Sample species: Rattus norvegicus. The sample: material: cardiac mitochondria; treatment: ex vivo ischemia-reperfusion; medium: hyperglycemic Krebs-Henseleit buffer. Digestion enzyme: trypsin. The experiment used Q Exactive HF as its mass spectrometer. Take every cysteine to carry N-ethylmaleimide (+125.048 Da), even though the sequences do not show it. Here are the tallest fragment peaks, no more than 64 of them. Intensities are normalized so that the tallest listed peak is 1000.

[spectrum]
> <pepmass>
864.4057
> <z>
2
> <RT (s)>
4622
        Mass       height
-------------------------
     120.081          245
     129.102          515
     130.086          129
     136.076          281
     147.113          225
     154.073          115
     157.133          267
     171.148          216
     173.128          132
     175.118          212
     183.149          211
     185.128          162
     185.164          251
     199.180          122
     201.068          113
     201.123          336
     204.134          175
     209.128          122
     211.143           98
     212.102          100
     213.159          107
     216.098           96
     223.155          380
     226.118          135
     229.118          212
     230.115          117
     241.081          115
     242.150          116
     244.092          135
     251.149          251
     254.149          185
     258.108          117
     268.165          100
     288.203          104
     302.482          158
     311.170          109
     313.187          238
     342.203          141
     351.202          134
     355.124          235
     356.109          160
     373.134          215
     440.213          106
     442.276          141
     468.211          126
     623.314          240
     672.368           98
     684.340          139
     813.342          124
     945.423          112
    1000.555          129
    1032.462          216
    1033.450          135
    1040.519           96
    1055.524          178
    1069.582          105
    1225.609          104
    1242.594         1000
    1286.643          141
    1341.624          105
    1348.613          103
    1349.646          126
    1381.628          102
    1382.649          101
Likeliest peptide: QEDIPISGWAVECR (90%)
PTMs: only the fixed ones; Molecular formula: C75H114N20O25S; Theoretical neutral mass: 1726.7985 Da; Error: -0.9 ppm; Backbone bonds with an ion: 6 of 13; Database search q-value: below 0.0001; Protein's organism: Rattus norvegicus; Measured neutral mass: 1726.797 Da
Peaks accounted for:
175.118 → y1
230.115 → a2
241.081 → b2-NH3
258.108 → b2
355.124 → b3-H2O
356.109 → b3-NH3
373.134 → b3
468.211 → b4-H2O
945.423 → y7
1032.462 → y8
1242.594 → y10